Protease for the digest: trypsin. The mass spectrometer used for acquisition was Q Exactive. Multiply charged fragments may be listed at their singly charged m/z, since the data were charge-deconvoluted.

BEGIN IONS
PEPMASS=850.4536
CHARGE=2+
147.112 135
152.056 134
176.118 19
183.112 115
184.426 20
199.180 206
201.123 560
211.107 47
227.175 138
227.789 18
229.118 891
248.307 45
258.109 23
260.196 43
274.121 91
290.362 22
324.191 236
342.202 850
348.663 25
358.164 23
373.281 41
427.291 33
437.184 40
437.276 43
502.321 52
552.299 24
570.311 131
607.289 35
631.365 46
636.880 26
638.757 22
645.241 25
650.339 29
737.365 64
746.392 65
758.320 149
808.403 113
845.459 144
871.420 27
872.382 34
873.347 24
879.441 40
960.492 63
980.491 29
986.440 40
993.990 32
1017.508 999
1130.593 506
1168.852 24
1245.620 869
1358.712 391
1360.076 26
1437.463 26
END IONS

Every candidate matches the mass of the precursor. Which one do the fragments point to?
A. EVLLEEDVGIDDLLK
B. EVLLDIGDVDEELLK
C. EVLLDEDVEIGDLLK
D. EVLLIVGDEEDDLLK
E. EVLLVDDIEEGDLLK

(B)

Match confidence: confident, 99%
Interpreted peaks:
- 147.112: y1
- 199.180: internal-LL-CO
- 201.123: a2
- 211.107: b2-H2O
- 227.175: internal-LL
- 229.118: b2
- 260.196: y2
- 324.191: b3-H2O
- 342.202: b3
- 373.281: y3
- 437.276: b4-H2O
- 502.321: y4
- 552.299: b5-H2O
- 570.311: b5
- 631.365: y5
- 746.392: y6
- 845.459: y7
- 960.492: y8
- 1017.508: y9
- 1130.593: y10
- 1245.620: y11
- 1358.712: y12